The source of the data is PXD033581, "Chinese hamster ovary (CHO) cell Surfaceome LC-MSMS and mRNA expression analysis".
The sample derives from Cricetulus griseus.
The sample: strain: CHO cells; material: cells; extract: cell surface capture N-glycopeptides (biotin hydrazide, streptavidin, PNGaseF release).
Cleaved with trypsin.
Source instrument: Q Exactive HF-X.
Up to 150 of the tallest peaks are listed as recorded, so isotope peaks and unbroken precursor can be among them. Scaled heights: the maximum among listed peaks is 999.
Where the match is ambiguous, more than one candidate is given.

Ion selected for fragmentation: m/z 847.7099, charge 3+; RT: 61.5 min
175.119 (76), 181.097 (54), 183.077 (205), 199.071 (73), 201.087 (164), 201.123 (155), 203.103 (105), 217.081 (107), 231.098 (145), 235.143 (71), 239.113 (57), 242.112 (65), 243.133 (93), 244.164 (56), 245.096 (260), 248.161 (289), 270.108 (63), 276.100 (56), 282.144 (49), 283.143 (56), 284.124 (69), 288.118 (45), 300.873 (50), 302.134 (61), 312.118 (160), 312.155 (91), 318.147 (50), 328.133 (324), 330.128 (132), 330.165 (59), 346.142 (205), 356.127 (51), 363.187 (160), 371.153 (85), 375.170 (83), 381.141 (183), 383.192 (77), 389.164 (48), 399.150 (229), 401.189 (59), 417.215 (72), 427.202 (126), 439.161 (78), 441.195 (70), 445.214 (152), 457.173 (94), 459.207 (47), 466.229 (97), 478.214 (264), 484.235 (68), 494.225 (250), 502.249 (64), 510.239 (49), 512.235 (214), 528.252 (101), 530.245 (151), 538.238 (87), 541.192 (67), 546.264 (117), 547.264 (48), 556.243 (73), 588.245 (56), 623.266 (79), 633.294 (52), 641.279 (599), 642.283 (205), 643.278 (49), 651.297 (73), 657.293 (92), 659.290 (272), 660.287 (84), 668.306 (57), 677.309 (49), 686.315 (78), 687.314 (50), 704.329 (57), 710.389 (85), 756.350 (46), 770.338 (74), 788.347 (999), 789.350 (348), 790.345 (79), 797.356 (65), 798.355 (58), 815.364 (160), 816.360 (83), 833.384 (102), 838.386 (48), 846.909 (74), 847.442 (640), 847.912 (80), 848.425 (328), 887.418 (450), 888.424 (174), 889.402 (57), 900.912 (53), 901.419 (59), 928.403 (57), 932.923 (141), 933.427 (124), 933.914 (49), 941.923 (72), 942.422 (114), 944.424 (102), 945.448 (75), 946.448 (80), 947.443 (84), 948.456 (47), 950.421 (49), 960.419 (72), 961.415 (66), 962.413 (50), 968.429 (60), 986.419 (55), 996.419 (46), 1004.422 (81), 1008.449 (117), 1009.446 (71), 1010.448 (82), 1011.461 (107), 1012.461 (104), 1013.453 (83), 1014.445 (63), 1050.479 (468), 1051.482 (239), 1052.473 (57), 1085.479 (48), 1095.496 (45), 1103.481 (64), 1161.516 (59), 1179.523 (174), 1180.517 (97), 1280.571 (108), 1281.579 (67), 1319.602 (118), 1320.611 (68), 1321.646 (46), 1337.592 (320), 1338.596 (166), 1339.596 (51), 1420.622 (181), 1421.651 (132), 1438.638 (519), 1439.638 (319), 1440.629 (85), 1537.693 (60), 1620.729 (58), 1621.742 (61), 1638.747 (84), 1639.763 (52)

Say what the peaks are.
183.08 -> b2-H2O+; 199.07 -> internal-ES-H2O; 201.09 -> b2+; 201.12 -> internal-SL; 217.08 -> internal-ES; 231.10 -> y4-NH3++; 243.13 -> internal-LE; 245.10 -> internal-PM(+15.99); 248.16 -> y2+; 270.11 -> internal-AES-H2O; 288.12 -> internal-AES; 302.13 -> a3+; 312.12 -> b3-H2O+; 312.16 -> internal-ESL-H2O; 328.13 -> internal-PM(+15.99)T-H2O; 330.13 -> b3+; 330.17 -> internal-ESL; 346.14 -> internal-PM(+15.99)T; 363.19 -> y3+; 389.16 -> internal-TGTE; 399.15 -> b4-H2O+; 445.21 -> internal-PM(+15.99)TV; 459.21 -> internal-ESLE; 478.21 -> y4+; 502.25 -> a5+; 512.24 -> b5-H2O+; 530.25 -> b5+; 541.19 -> internal-FYN(+0.98)D; 546.26 -> internal-PM(+15.99)TVT; 547.26 -> internal-PM(+15.99)TVT 13C; 623.27 -> y5-H2O+; 641.28 -> y5+; 642.28 -> y5+ 13C; 659.29 -> b6+; 756.35 -> b7+; 770.34 -> y6-H2O+; 788.35 -> y6+; 789.35 -> y6+ 13C; 887.42 -> y7+; 888.42 -> y7+ 13C; 932.92 -> y16-H2O++; 933.43 -> y16-H2O++ 13C; 941.92 -> y16++; 942.42 -> y16++ 13C; 986.42 -> b9-H2O+; 1004.42 -> b9+; 1050.48 -> y8+; 1051.48 -> y8+ 13C; 1085.48 -> b10-H2O+; 1103.48 -> b10+; 1161.52 -> y9-H2O+; 1179.52 -> y9+; 1180.52 -> y9+ 13C; 1280.57 -> y10+; 1281.58 -> y10+ 13C; 1337.59 -> y11+; 1338.60 -> y11+ 13C; 1339.60 -> y11+ 13C2; 1420.62 -> y12-H2O+; 1438.64 -> y12+; 1439.64 -> y12+ 13C; 1537.69 -> y13+; 1620.73 -> y14-H2O+; 1621.74 -> y14-H2O+ 13C; 1638.75 -> y14+; 1639.76 -> y14+ 13C

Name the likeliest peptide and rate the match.
EAESLEPM(+15.99)TVTGTEYVFYN(+0.98)DTK, probability 99%